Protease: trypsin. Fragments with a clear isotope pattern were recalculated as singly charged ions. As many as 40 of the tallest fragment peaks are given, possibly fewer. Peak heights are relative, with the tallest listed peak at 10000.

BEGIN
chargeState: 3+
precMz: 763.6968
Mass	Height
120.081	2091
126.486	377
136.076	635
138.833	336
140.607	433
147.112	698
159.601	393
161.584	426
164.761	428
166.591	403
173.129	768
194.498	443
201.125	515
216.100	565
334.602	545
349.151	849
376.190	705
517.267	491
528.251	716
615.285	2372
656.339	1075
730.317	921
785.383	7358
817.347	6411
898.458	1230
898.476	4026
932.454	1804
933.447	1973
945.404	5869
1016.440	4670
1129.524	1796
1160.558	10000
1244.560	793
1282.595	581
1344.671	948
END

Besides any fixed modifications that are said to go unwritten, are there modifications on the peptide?
Yes - deamidation on N15.

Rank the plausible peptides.
RDPTSVELFDLAQSN[+0.9840]SEHSR [high]

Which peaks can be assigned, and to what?
1160.56 [b(10)] | 785.38 [b(7)] | 817.35 [y(7)] | 945.40 [y(8)] | 1016.44 [y(9)] | 615.29 [y(5)] | 120.08 [immonium F] | 1129.52 [y(10)] | 898.46 [b(8)] | 656.34 [b(6)] | 1344.67 [b(12)] | 730.32 [y(6)] | 1244.56 [y(11)] | 528.25 [y(4)] | 376.19 [int LFD] | 216.10 [int QS]

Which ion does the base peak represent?
Peak at m/z 1160.558, assigned b(10): the first 10 residues (RDPTSVELFD), charge 1+.

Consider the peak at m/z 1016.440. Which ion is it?
The ion y(9) accounts for m/z 1016.440: the last 9 residues (AQSNSEHSR), charge 1+.

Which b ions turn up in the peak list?
b6, b7, b8, b10 and b12.

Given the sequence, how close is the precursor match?
Since the calculated m/z is 763.6962, the error works out to +0.7 ppm.